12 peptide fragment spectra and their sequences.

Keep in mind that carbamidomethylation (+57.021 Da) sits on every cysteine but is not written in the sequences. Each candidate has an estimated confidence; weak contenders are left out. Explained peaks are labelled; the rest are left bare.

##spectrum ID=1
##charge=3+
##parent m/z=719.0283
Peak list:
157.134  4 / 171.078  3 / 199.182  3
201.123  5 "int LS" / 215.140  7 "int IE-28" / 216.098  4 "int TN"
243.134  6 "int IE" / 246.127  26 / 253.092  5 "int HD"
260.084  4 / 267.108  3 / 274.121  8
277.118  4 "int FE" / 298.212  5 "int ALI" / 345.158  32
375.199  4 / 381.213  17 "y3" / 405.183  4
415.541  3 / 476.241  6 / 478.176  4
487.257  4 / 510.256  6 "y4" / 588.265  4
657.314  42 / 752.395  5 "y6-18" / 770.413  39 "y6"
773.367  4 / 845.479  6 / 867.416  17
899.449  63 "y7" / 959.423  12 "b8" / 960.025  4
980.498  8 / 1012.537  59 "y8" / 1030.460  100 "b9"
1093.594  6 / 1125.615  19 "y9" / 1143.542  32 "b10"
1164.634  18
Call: YHDQLSTNALIELFESFK
Conf.: strong
Not ruled out: nothing close
Monoisotopic mass: 2154.0633 Da | Precursor mass error: -0.1 ppm | From protein: Clathrin heavy chain (NEMVEDRAFT_v1g163153, A7RVC0)

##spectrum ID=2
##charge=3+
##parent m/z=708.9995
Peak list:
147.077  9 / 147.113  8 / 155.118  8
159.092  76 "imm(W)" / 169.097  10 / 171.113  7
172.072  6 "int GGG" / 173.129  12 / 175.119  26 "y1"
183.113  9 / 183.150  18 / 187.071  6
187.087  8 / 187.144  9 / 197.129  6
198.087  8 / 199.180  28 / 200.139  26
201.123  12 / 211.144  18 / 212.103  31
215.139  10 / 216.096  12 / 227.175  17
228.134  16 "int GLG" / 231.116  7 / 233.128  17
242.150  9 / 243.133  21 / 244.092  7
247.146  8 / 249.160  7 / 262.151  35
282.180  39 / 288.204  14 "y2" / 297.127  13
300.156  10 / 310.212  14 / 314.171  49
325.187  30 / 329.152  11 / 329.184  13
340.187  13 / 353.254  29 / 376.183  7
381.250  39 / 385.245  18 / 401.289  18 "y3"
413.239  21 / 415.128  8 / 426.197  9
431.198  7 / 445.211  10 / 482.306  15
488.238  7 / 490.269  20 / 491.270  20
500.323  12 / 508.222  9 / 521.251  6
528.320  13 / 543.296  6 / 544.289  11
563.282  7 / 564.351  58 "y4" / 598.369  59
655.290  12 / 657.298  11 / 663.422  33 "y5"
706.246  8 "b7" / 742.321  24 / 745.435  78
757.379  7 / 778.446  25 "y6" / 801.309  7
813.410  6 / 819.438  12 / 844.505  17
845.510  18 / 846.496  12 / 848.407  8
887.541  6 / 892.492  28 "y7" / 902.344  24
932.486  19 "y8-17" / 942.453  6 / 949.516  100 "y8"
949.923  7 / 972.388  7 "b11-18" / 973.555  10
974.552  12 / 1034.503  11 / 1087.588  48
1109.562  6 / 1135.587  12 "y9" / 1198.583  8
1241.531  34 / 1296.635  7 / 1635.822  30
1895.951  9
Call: TSGCQDGLGGGWGNDVYIIR
Conf.: very strong
Not ruled out: nothing close
Monoisotopic mass: 2123.9695 Da | Precursor mass error: +3.4 ppm | From protein: Uncharacterized protein (NEMVEDRAFT_v1g198667, A7RL30)

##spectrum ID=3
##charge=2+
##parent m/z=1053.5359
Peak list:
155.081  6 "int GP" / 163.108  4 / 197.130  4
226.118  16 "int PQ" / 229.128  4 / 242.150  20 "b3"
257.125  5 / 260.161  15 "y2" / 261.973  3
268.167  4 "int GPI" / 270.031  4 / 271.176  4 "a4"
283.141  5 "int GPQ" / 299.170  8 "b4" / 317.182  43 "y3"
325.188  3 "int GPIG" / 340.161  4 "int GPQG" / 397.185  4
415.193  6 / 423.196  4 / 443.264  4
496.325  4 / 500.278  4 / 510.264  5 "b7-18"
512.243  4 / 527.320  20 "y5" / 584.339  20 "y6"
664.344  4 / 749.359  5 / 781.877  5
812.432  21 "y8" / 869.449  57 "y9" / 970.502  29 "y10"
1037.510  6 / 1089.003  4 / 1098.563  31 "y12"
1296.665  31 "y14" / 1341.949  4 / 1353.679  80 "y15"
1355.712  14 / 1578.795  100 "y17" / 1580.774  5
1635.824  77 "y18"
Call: GAIGATGPQGPTGATGPMGPIGP[Oxidation]K
Conf.: very strong
Not ruled out: nothing close
Monoisotopic mass: 2105.0575 Da | Precursor mass error: -0.1 ppm | From protein: Uncharacterized protein (NEMVEDRAFT_v1g210881, A7SE62)

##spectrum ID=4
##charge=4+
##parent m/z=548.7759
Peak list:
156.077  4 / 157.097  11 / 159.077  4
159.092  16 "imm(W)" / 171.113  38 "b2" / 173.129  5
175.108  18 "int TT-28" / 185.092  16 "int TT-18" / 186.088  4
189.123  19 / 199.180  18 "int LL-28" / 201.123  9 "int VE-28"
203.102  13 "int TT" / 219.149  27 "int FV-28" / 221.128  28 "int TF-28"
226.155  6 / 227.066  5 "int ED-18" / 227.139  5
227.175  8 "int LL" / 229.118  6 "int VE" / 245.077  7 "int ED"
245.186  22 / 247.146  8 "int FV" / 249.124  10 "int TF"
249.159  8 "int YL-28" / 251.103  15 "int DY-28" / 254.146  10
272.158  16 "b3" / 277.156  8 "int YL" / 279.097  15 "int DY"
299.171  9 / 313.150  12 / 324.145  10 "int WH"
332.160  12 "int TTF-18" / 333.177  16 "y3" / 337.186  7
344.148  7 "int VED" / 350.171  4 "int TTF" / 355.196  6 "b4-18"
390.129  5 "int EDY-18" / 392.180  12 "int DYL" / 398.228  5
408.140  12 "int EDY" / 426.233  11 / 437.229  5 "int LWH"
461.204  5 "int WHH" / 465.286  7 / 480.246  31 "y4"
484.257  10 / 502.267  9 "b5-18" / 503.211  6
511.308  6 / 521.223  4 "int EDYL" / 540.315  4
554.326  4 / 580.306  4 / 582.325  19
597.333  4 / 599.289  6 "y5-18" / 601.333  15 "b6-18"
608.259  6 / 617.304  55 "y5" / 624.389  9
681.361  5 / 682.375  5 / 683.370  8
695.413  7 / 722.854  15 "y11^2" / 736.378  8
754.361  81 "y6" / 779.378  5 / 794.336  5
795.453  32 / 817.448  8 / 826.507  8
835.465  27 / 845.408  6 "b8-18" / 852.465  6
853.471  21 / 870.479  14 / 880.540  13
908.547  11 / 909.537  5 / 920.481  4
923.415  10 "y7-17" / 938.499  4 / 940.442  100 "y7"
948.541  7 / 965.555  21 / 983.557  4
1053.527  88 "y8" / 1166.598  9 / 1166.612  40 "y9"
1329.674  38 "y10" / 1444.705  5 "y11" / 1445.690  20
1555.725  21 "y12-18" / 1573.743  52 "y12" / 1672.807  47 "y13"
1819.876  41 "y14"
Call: GLTTFVEDYLLWHHFGEK
Conf.: very strong
Not ruled out: nothing close
Monoisotopic mass: 2191.0738 Da | Precursor mass error: +0.3 ppm | From protein: Protein NDRG3 (NEMVEDRAFT_v1g208197, A7S803)

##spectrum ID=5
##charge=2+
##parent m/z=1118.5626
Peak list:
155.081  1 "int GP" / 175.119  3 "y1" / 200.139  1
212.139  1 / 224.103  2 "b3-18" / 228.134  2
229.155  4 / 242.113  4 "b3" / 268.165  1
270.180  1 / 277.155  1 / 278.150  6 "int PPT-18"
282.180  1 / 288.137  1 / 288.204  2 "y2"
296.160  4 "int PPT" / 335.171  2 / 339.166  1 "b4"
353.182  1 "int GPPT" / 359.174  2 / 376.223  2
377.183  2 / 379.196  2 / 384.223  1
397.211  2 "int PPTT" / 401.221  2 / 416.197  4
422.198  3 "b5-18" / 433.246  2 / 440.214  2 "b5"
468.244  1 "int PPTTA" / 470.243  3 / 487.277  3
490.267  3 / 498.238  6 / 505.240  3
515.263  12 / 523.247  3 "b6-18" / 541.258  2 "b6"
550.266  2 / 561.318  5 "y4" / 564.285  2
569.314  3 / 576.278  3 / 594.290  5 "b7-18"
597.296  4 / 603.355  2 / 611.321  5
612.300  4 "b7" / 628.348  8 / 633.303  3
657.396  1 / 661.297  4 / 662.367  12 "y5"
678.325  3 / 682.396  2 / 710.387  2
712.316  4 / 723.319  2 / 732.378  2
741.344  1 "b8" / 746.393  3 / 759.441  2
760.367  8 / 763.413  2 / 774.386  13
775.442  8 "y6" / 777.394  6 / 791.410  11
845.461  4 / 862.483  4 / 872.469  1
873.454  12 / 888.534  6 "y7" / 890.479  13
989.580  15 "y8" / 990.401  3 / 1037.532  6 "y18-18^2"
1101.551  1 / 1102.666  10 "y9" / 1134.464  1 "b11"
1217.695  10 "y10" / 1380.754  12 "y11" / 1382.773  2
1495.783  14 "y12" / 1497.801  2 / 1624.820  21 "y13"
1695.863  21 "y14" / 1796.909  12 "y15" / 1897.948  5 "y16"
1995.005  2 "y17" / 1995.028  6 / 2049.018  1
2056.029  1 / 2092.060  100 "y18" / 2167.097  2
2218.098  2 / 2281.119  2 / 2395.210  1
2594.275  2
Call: SGPPTTAEDYDITLLTCLLR
Conf.: very strong
Not ruled out: nothing close
Monoisotopic mass: 2235.1093 Da | Precursor mass error: +0.6 ppm

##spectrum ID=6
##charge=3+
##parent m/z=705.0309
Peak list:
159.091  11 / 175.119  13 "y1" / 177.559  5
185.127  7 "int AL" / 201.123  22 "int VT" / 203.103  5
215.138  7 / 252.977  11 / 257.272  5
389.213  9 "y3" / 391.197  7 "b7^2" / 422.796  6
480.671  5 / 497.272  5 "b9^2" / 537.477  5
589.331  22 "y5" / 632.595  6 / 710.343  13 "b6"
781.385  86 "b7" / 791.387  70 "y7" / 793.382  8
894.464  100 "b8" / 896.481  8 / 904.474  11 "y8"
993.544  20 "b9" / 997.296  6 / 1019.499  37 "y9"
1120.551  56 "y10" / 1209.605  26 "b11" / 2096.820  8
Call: [Gln->pyro-Glu]-QREEALALVTDLSDSLVDR
Conf.: very strong
Not ruled out: nothing close
Monoisotopic mass: 2112.0699 Da | Precursor mass error: +0.5 ppm | From protein: N-alpha-acetyltransferase 15, NatA auxiliary subunit (NEMVEDRAFT_v1g107042, A7S752)

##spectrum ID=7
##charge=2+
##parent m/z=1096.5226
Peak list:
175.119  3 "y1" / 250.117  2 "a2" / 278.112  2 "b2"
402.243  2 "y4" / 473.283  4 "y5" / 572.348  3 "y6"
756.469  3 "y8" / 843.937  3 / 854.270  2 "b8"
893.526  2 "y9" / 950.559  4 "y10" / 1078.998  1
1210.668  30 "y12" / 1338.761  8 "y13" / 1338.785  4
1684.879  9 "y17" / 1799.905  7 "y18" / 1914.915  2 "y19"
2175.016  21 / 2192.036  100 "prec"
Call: NYDDGSSDKPYGHALVAGVAR
Conf.: very strong
Not ruled out: nothing close
Monoisotopic mass: 2191.0294 Da | Precursor mass error: +0.6 ppm | From protein: 60S ribosomal protein L27 (NEMVEDRAFT_v1g234712, A7S072)

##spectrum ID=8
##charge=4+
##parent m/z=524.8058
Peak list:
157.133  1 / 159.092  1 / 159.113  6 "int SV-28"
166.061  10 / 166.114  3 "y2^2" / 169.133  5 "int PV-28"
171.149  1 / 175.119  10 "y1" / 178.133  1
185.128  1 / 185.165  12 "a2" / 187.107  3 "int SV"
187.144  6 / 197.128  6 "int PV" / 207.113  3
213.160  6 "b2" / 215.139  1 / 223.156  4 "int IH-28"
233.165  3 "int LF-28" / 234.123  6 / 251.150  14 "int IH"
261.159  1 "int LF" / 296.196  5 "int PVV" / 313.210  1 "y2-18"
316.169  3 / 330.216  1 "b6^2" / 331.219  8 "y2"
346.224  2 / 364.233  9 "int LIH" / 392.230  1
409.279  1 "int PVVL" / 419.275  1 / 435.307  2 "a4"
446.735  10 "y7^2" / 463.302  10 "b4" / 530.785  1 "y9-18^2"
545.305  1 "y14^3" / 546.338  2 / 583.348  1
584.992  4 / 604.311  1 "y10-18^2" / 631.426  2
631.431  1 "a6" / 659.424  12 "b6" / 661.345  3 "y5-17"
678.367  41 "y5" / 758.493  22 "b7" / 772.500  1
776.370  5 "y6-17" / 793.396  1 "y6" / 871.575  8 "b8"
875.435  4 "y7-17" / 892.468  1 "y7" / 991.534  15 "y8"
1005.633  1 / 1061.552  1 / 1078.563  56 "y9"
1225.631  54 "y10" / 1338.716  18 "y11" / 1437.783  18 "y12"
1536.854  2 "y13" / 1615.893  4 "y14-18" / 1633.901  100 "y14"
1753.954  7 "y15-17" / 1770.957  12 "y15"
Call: VLIHPVVLFSVVDAFERR
Conf.: very strong
Not ruled out: nothing close
Monoisotopic mass: 2095.1942 Da | Precursor mass error: -0.1 ppm | From protein: Eukaryotic translation initiation factor 3 subunit F (NEMVEDRAFT_v1g230299, A7SIV6)

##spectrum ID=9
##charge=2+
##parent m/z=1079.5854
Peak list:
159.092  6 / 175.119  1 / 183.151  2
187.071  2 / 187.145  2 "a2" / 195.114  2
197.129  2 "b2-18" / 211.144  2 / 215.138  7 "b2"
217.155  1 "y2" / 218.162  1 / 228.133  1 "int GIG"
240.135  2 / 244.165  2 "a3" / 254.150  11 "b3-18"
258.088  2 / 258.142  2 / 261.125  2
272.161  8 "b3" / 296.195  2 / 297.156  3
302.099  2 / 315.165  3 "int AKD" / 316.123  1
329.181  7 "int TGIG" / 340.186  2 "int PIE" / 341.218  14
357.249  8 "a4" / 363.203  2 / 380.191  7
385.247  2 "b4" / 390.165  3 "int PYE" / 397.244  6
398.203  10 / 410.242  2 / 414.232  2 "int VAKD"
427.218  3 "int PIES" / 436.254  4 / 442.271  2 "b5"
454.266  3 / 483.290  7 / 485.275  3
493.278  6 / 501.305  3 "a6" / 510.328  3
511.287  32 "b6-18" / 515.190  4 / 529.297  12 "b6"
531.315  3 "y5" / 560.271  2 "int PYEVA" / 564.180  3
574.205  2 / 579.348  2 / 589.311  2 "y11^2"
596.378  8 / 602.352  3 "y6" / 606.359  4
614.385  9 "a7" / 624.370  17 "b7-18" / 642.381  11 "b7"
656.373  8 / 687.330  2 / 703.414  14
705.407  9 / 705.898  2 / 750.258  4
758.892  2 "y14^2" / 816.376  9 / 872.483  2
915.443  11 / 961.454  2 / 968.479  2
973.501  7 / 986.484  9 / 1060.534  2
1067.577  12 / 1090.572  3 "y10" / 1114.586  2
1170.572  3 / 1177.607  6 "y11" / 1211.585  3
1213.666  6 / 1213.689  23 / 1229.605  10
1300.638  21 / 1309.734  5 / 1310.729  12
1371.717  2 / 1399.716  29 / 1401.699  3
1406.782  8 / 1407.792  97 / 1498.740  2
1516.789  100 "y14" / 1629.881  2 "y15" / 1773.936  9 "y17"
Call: ITGIGSIPIESPYEVAKDAVV
Conf.: very strong
Not ruled out: nothing close
Monoisotopic mass: 2157.1569 Da | Precursor mass error: -0.3 ppm | From protein: Peptidyl-prolyl cis-trans isomerase (NEMVEDRAFT_v1g215113, A7SNV6)

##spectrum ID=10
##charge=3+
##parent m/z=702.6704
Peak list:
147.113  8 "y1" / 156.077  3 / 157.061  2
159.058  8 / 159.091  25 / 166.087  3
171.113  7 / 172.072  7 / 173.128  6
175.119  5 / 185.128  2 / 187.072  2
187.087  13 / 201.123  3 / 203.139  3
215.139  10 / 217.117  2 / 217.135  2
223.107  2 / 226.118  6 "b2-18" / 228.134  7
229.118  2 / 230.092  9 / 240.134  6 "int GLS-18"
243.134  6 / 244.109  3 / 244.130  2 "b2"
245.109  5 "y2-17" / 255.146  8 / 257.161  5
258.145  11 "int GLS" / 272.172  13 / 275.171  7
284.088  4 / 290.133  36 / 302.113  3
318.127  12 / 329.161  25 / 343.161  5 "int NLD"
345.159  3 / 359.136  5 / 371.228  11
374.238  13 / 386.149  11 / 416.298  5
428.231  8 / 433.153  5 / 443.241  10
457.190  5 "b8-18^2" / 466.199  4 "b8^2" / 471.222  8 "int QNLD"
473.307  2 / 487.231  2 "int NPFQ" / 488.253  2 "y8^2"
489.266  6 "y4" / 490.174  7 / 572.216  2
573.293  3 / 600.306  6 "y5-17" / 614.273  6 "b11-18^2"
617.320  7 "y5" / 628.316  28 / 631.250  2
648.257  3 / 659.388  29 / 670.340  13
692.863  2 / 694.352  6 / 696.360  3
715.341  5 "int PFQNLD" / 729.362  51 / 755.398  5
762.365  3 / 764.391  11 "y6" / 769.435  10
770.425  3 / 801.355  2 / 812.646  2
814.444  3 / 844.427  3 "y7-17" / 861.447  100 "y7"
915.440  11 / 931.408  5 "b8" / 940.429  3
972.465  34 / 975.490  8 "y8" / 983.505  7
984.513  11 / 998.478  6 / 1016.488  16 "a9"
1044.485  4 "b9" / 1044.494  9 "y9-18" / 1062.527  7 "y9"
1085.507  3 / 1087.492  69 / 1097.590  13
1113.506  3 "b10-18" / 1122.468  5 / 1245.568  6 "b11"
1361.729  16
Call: DKKDEEEGLSNPFQNLDK
Conf.: very strong
Not ruled out: nothing close
Monoisotopic mass: 2104.9913 Da | Precursor mass error: -0.9 ppm | From protein: Coatomer subunit gamma (NEMVEDRAFT_v1g186367, A7S6Q5)

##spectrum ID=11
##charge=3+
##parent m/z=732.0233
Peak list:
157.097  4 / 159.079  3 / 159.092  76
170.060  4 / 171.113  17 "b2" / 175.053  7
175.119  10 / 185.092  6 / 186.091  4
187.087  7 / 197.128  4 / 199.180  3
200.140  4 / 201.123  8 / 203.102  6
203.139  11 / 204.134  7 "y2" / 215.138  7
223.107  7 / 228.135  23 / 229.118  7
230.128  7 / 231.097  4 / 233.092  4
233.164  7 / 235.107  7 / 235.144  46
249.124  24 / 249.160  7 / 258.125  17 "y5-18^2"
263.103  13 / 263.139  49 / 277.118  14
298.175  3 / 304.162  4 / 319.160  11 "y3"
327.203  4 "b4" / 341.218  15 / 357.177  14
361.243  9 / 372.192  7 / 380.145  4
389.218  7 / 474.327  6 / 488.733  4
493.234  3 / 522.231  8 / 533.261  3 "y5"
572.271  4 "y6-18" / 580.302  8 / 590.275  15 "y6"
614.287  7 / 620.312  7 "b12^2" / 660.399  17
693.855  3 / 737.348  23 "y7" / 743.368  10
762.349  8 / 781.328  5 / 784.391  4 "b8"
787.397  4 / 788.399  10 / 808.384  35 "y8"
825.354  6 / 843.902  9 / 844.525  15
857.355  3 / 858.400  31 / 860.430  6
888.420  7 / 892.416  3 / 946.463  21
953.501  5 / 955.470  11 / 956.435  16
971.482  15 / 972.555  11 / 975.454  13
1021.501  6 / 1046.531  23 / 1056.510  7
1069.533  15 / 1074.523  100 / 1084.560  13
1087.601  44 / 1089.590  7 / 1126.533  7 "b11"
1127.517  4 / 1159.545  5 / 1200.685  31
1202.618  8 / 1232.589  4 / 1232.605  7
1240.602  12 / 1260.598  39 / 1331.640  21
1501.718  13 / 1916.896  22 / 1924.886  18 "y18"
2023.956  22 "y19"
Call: AVVGADRDPMNLFAFGDVDGK
Conf.: very strong
Not ruled out: nothing close
Monoisotopic mass: 2193.0525 Da | Precursor mass error: -2.0 ppm | From protein: Thioredoxin domain-containing protein (NEMVEDRAFT_v1g233976, A7RH97)

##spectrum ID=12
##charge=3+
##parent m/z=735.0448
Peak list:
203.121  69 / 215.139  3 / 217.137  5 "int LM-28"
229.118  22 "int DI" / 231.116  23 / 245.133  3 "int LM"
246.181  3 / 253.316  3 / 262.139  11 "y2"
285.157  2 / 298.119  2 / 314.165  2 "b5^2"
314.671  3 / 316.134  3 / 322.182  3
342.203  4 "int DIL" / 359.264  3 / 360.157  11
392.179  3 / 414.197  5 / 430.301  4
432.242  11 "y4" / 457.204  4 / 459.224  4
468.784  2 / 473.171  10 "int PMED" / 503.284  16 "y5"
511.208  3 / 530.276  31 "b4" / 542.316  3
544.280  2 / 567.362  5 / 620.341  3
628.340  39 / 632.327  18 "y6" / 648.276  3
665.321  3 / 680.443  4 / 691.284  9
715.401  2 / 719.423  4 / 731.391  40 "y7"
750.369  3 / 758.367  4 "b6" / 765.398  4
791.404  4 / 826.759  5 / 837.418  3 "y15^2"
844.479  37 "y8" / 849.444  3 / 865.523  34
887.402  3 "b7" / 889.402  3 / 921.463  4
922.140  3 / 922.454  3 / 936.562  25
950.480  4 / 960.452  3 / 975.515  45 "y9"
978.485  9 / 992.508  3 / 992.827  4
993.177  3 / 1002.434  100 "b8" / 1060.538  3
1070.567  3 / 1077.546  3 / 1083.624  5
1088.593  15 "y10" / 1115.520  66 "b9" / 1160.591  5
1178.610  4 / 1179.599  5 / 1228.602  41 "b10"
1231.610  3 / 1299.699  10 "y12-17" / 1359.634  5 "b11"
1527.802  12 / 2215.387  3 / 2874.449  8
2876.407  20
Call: RMELPMEDILMLVEAGIDK
Conf.: very strong
Not ruled out: nothing close
Monoisotopic mass: 2202.1098 Da | Precursor mass error: +1.2 ppm | From protein: Uncharacterized protein (NEMVEDRAFT_v1g244297, A7SCG8)

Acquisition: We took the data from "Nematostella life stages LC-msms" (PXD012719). Source organism: Nematostella vectensis. The study compares proteomes, especially toxin abundances, across life stages of the sea anemone Nematostella vectensis. Unfertilized eggs (4 replicates) were re-run separately from other stages to avoid carry-over of abundant adult toxins, and one adult female sample was re-run for comparability with the earlier dataset. The peptides come from proteins digested with trypsin. Measured on Q Exactive. Where isotope peaks gave a fragment's charge, it was converted to its singly charged m/z.